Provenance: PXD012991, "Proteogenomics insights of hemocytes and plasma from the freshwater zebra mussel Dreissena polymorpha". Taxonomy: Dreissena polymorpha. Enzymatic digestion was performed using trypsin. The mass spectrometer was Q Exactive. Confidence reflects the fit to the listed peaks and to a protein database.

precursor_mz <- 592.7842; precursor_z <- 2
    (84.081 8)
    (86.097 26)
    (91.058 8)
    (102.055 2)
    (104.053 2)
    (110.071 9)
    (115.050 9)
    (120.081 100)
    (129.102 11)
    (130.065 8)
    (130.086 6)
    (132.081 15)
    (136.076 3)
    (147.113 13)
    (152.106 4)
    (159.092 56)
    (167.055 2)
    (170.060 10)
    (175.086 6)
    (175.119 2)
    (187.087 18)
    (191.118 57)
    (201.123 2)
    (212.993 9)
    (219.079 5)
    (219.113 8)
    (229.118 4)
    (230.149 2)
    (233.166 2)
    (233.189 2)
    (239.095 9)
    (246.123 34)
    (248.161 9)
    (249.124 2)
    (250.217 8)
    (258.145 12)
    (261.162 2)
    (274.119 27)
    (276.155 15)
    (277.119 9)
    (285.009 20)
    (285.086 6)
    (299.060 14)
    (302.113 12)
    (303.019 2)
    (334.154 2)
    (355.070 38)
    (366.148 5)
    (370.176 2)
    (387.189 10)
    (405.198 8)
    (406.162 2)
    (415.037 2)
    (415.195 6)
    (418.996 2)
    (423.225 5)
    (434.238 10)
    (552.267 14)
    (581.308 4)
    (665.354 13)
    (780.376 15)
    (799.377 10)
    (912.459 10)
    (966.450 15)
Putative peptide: AFWDLFEEK, probability 99%
Modifications: none; Calculated mass: 1183.5550 Da; Bonds covered: 7 of 8; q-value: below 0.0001; Source protein: T-complex protein 11-like protein 1 (DPMN_109242, A0A9D4QLZ1); Protein positions: 113-121; Species: Dreissena polymorpha; Precursor neutral mass: 1183.554 Da; Residues whose order the peaks leave open: A1-F2
Labelled peaks:
immonium K-17: 84.081
immonium L/I: 86.097
immonium E: 102.055
immonium F: 120.081
y1-18: 129.102
y1-17: 130.086
y1: 147.113
immonium W: 159.092
a2: 191.118
int(DL-28): 201.123
b2: 219.113
int(DL): 229.118
int(LF-28): 233.166
int(FE-28): 249.124
y2-18: 258.145
int(LF): 261.162
int(WD-28): 274.119
y2: 276.155
int(FE): 277.119
int(WD): 302.113
int(FW): 334.154
b3-18: 387.189
b3: 405.198
int(FEE): 406.162
int(WDL): 415.195
y4: 552.267
y5: 665.354
b6: 780.376
y7: 966.450